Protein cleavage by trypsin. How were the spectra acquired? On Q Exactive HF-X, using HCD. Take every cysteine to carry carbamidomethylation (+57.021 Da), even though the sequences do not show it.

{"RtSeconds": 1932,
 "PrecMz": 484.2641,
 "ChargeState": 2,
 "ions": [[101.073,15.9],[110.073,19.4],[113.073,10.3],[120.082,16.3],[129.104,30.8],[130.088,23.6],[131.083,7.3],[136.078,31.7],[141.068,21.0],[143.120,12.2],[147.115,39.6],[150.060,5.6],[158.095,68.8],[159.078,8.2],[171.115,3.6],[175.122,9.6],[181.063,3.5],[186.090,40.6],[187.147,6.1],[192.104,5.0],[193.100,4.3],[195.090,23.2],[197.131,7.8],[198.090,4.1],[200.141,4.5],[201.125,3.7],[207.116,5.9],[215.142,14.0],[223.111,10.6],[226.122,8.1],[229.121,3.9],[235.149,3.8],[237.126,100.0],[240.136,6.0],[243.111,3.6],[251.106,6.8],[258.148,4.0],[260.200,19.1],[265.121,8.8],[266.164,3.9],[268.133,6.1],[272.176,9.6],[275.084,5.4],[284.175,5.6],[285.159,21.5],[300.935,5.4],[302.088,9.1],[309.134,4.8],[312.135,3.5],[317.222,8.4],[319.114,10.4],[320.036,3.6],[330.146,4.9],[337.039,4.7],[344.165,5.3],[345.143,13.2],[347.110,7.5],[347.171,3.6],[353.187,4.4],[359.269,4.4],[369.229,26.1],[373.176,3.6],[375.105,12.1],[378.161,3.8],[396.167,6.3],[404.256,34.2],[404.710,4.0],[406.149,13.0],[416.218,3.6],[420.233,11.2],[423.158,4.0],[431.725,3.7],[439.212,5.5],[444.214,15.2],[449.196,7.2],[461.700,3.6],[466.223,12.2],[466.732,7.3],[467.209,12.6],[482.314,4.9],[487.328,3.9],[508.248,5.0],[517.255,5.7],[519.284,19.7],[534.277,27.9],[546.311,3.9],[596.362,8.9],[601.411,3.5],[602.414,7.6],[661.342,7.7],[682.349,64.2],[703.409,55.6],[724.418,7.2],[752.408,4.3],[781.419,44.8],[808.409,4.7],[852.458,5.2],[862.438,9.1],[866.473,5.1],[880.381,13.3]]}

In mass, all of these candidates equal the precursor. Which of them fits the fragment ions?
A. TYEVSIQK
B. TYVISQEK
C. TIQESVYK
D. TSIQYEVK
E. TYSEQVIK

TYSEQVIK, labeled E. Matched b and y ions stand at 4 for A, 4 for B, 3 for C, 2 for D and 7 for E.

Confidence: very strong, 99%
Peak identities: a2+ at 237.126, y6+ at 703.409, y1+ at 147.115, imm. Y at 136.078, y1-H2O+ at 129.104, y1-NH3+ at 130.088, y2+ at 260.200, imm. Q at 101.073, internal SEQV at 444.214, internal SEQ at 345.143, b2+ at 265.121, y7+ at 866.473, y3+ at 359.269, y4+ at 487.328
Further peaks fit a co-eluting peptide: NAVYDSGIK/2 at m/z 483.75, with b2+ at 186.090, b3+ at 285.159, y3+ at 317.222, y4+ at 404.256, y5+ at 519.284, y6+ at 682.349, y7+ at 781.419, y8+ at 852.458